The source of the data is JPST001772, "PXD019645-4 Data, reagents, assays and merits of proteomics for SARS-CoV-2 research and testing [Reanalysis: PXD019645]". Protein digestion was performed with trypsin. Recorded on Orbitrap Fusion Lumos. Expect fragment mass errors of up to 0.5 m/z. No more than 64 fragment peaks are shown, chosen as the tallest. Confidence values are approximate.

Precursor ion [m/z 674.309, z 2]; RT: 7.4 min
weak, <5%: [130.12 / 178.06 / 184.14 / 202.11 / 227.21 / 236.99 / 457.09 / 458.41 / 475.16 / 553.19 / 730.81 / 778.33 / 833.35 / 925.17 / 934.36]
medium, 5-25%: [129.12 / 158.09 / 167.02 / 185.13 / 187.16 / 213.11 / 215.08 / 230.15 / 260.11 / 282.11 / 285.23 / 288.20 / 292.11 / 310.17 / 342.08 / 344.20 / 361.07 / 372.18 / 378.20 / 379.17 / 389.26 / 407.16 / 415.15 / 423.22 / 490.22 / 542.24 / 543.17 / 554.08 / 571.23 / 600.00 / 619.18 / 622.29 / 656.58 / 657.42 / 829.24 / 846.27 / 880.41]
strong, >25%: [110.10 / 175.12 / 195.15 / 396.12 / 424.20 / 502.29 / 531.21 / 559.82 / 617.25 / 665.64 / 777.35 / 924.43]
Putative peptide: NDGHFC[+57.0215]DITIR
Chance of being right: 0.99
Chemical formula: C56H86N18O19S; Backbone bonds with an ion: 7 of 10; Residues the ladder does not order: N1-D2, G3-H4, C6-D7
Ion assignments: [(175.12, "y1"), (288.20, "y2"), (389.26, "y3"), (502.29, "y4"), (777.35, "y6"), (924.43, "y7"), (559.82, "y9++"), (230.15, "b2"), (424.20, "b4"), (571.23, "b5"), (846.27, "b7"), (158.09, "y1-NH3"), (372.18, "y3-NH3"), (213.11, "b2-NH3"), (407.16, "b4-NH3"), (553.19, "b5-H2O"), (829.24, "b7-NH3"), (202.11, "a2"), (396.12, "a4"), (617.25, "y5 or y10++"), (665.64, "prec-H2O++"), (110.10, "immonium H"), (778.33, "y6 isotope")]